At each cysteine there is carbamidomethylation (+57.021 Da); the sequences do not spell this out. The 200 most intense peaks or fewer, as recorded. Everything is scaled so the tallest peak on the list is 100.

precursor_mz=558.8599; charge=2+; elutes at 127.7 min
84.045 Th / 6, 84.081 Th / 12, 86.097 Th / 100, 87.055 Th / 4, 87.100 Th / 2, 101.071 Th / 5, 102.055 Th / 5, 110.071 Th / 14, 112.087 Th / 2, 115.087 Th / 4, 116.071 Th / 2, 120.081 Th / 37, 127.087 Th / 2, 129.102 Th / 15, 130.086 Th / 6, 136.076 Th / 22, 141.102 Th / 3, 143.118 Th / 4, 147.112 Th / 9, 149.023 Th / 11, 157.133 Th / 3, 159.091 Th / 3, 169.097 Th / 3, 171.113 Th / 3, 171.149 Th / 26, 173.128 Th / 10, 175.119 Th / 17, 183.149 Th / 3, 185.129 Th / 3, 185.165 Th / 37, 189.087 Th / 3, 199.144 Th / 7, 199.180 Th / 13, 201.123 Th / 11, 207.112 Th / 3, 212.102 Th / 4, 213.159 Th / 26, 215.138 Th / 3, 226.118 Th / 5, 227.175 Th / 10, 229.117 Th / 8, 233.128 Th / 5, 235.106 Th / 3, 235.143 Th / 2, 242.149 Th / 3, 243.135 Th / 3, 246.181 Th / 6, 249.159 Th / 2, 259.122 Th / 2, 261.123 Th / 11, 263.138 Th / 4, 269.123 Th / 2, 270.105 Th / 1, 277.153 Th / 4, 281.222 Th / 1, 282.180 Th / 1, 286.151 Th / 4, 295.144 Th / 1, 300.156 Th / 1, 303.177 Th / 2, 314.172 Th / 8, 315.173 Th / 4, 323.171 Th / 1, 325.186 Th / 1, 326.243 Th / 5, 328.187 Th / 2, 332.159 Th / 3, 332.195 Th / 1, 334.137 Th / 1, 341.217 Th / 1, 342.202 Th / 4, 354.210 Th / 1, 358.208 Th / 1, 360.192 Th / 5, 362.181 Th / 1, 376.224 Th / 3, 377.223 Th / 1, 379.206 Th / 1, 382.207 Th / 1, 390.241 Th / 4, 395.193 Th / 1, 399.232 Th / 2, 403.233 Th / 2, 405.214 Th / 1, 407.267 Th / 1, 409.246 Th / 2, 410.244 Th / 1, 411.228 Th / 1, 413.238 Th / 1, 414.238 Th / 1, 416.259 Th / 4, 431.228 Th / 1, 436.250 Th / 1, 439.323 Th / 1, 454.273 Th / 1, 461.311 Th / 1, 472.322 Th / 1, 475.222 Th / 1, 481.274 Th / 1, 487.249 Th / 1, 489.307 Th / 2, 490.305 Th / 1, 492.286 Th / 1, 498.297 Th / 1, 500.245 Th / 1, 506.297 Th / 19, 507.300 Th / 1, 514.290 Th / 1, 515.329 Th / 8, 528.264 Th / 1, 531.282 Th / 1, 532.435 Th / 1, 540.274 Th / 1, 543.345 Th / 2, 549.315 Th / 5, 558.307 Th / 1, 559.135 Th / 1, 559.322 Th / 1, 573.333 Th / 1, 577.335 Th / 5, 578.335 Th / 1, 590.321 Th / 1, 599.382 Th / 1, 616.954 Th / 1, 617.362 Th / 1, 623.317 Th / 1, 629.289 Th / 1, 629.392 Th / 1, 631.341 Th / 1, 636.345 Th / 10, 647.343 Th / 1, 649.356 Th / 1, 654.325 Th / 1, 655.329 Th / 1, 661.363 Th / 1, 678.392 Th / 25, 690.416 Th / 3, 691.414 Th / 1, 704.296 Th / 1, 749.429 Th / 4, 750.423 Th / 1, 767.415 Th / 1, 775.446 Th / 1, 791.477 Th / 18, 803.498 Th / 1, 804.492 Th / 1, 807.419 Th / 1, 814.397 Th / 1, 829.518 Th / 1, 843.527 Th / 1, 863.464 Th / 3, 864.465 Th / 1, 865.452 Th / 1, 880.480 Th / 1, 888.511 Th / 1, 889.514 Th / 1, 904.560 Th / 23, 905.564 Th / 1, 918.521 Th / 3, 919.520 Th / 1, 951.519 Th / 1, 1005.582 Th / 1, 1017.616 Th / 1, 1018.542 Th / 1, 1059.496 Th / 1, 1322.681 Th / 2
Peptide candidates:
- VILLYVIQR, confident
PTMs: none
Monoisotopic mass: 1115.7067 Da
Mass error: -1.3 ppm
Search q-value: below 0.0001
Measured neutral mass: 1115.705 Da
Residues whose order the peaks leave open: V1-I2
Peak annotations:
ion	m/z
Imm-Q-NH3	84.045
Imm-L/I	86.097
Imm-L/I+i	87.100
Imm-Q	101.071
Imm-R-NH3	112.087
Imm-Y	136.076
y1	175.119
a2	185.165
internal-IL-CO	199.180
b2	213.159
internal-IL	227.175
internal-YV-CO	235.143
internal-IQ	242.149
internal-LY-CO	249.159
internal-YV	263.138
internal-LY	277.153
y2-NH3	286.151
y2	303.177
b3	326.243
internal-VIQ	341.217
internal-LYV	376.224
internal-LLY	390.241
y3-NH3	399.232
y3	416.259
b4	439.323
internal-LLYV	489.307
internal-LLYV+i	490.305
y4	515.329
y5-NH3	661.363
y5	678.392
y6	791.477
y7	904.560
y7+i	905.564
Probably mixed in: VVDLLAPYVK (2+), giving y1 147.112, b2 199.144, y2 246.181, b3 314.172, y3 409.246, y4 506.297, y5 577.335, y6 690.416, y7 803.498

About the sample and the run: The sample was taken from Schistosoma mansoni. Experimental condition: material: male head; time: adult, 45 days after mouse infection; sex: male. The peptides result from digestion with trypsin.